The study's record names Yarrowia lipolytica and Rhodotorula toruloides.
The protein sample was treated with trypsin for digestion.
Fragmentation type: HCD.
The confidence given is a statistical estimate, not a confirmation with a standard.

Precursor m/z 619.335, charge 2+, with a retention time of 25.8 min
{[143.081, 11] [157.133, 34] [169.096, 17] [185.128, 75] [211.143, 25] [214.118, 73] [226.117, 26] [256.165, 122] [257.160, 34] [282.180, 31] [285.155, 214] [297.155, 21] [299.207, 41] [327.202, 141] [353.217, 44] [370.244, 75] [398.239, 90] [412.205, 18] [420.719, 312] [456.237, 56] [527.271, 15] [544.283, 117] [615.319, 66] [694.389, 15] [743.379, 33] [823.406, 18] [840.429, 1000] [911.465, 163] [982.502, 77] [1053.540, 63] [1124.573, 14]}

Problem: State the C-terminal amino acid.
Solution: Residue: arginine (R).

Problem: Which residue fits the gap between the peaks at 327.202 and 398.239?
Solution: Observed difference: 71.037. Matching residue: alanine (A). Residue mass: 71.037.

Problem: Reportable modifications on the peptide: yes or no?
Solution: None to report.

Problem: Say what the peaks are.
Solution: 840.429 = y8 | 420.719 = y8 2+ | 285.155 = AAAA internal | 911.465 = y9 | 327.202 = b4 | 256.165 = b3 | 544.283 = y5 | 398.239 = b5 | 982.502 = y10 | 185.128 = b2 | 370.244 = a5 | 214.118 = AAA internal | 615.319 = y6 | 1053.540 = y11 | 456.237 = y9 2+ | 299.207 = a4 | 157.133 = a2 | 743.379 = y7 | 226.117 = PQ internal | 297.155 = APQ internal | 412.205 = y8-NH3 2+ | 823.406 = y8-NH3 | 169.096 = AP internal | 694.389 = b8 | 527.271 = y11 2+ | 1124.573 = y12 | 143.081 = AA internal

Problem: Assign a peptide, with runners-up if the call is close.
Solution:
* IAAAAPQAPANSR (confident, 99%)

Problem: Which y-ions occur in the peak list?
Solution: y5, y6, y7, y8, y9, y10, y11 and y12.